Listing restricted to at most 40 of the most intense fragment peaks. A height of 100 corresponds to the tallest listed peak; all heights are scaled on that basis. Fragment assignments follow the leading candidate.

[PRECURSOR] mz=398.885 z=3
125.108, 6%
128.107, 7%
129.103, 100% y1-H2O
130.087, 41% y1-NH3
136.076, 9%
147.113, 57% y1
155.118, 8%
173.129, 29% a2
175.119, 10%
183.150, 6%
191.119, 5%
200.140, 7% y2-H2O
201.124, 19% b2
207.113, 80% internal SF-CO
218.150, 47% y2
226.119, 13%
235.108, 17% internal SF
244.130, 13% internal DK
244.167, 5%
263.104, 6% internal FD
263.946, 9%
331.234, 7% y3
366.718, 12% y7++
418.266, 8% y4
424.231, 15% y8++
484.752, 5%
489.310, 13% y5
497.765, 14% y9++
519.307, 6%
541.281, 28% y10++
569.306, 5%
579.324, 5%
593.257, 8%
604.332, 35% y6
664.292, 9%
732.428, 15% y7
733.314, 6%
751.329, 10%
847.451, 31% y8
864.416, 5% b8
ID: LSFDKDASIAK
Posterior probability: 0.99
Competing matches: none in contention
Mods: none
Molecular formula: C53H87N13O18
Calculated monoisotopic mass: 1193.6292 Da
Bond coverage: 10 of 10
From protein: Transaldolase (Q1HPK3)
Protein positions: 111-121
Taxon: Bombyx mori
Neutral mass: 1193.633 Da
Residues whose order the peaks leave open: none

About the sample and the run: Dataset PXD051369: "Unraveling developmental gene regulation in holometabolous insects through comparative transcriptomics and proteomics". The biological source of the sample is Bombyx mori. The sample: material: whole animal; time: pupa, day 3 post-pupation; stage: pupa. Protease used: trypsin. Fragmentation: HCD; instrument: Orbitrap Exploris 480.